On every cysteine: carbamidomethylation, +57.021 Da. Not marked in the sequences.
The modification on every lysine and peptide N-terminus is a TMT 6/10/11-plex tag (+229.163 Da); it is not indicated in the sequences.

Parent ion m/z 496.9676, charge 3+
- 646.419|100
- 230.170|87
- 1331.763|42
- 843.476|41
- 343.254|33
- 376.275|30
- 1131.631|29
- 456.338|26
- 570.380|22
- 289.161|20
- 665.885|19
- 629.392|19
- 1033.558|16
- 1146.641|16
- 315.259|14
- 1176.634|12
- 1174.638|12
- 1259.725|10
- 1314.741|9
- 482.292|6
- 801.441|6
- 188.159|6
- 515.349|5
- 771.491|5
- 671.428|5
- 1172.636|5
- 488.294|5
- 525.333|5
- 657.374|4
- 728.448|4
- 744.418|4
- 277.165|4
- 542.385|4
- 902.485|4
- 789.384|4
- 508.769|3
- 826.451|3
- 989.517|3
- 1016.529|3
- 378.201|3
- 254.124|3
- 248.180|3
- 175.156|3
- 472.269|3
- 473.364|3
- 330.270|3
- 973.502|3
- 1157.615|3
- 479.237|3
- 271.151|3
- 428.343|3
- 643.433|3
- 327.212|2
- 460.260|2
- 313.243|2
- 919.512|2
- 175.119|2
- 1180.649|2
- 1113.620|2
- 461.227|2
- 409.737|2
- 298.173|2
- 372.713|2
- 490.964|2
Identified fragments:
ion	m/z
y1 +K	376.275
y3 +NR	646.419
y5^2 +GD	409.737
y6 +T	919.512
y6^2	460.260
y7 +N	1033.558
y8 +L	1146.641
b1 +L	343.254
b2 +L	456.338
b3 +N	570.380
b4 +T	671.428
b5 +G	728.448
b6 +D	843.476
b8 +NR	1113.620
y2-17	515.349
y3-17	629.392
y4-17	744.418
y4-17^2	372.713
y5-17	801.441
y6-17	902.485
y7-17	1016.529
y7-17^2	508.769
b6-17	826.451
a1	315.259
a2	428.343
a3	542.385
a4	643.433
parent-18^3	490.964
internal NR	271.151
cleaved tag	230.170
Peptide call: LLNTGDNRK
How sure: 99%
Chemical formula: C58[13C]8H115N17[15N]2O19 | Monoisotopic mass: 1487.8826 Da | Matched intensity: 66% | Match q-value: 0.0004 | Order taken from the database: N7-R8

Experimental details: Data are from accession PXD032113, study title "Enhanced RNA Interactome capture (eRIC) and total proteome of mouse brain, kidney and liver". The sample comes from Mus musculus. Sample details: strain: C57BL/6J; genotype: wild type. Cleavage enzyme: trypsin. Which instrument? Orbitrap Fusion Lumos.